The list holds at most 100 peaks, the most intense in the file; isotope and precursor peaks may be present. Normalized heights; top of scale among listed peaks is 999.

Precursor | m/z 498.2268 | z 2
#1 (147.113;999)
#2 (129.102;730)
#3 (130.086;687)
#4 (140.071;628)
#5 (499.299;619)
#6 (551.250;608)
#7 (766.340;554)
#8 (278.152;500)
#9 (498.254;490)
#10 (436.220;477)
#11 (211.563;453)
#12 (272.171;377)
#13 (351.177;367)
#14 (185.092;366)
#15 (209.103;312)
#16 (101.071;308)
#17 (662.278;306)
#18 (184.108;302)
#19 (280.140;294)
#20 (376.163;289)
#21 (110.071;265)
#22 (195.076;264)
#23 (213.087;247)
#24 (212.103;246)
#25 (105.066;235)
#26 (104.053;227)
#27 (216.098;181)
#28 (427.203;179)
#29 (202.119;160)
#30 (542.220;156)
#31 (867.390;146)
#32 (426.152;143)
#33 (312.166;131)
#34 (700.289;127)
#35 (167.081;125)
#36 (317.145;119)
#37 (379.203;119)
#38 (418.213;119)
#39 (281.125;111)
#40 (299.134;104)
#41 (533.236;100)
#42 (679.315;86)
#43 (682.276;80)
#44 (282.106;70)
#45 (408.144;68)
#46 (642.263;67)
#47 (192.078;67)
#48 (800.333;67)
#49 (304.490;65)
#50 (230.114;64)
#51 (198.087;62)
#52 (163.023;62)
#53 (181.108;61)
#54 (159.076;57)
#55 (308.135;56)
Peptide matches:
1. QTSQDGTMK, 0.99
Mods: none | Molecular formula: C38H66N12O17S | Share of listed intensity explained: 53% | Source protein: Probable dual-specificity RNA methyltransferase RlmN (rlmN, O34617) | Taxon: Bacillus subtilis | Neutral mass: 994.439 Da | Order not fixed by the main ion series: none
Peaks accounted for:
* 101.071 = a1
* 104.053 = immonium M
* 129.102 = y1-H2O
* 130.086 = y1-NH3
* 147.113 = y1
* 159.076 = int GT
* 198.087 = int SQ-H2O
* 202.119 = a2
* 212.103 = b2-H2O
* 213.087 = b2-NH3
* 216.098 = int SQ
* 230.114 = b2
* 278.152 = y2
* 299.134 = b3-H2O
* 317.145 = b3
* 379.203 = y3
* 418.213 = y4-H2O
* 436.220 = y4
* 533.236 = y5-H2O
* 542.220 = b5-H2O
* 551.250 = y5
* 662.278 = y6-NH3
* 679.315 = y6
* 700.289 = b7-H2O
* 766.340 = y7
* 867.390 = y8

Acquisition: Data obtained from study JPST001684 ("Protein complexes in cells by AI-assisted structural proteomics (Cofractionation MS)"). Derived from Bacillus subtilis subsp. subtilis str. 168. Sample conditions: strain: 168. Proteins were subjected to digestion with trypsin. For these measurements the instrument was Q Exactive.